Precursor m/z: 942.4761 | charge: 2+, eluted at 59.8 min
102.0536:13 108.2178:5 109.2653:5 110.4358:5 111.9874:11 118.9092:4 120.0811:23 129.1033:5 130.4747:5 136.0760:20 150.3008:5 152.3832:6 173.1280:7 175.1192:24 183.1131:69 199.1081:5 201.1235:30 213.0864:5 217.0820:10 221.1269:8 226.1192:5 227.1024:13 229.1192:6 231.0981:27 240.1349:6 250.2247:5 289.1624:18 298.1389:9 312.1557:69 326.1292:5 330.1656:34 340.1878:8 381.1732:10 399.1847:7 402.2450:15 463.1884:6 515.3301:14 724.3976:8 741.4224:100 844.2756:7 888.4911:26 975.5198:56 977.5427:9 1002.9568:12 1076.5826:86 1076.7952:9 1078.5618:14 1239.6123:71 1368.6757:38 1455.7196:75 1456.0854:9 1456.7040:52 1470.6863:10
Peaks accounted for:
y(1) +R: 175.12
y(3) +GG: 289.16
y(4) +L: 402.25
y(5) +I: 515.33
y(7) +PE: 741.42
y(8) +F: 888.49
y(9) +S: 975.52
y(10) +T: 1076.58
y(12) +EY: 1368.68
y(13) +S: 1455.72
b(2) +VT: 201.12
b(3) +E: 330.17
y(7)-NH3: 724.40
b(2)-H2O: 183.11
b(3)-H2O: 312.16
a(2): 173.13
int(PE-CO): 199.11
int(TE-H2O): 213.09
int(SE): 217.08
int(PE): 227.10
int(EV): 229.12
int(TE): 231.10
int(PEI): 340.19
imm. E: 102.05
imm. F: 120.08
imm. Y: 136.08
Sequence: VTEVSEYTSFPEILGGR (99%)
Modifications: none | Elemental formula: C84H130N20O29 | Calculated monoisotopic mass: 1882.9313 Da | Mass error: +3.4 ppm | Backbone bonds with an ion: 12 of 16 | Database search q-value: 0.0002 | Protein match: Bifunctional purine biosynthesis protein PurH (purH, S5ZNV0) | Position in protein: 45-61

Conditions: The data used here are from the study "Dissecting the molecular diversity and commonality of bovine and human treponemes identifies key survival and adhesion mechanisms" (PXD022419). Experimental condition: organism: Treponema pedis; material: cell pellet. The proteins underwent trypsin digestion. Acquired on Q Exactive.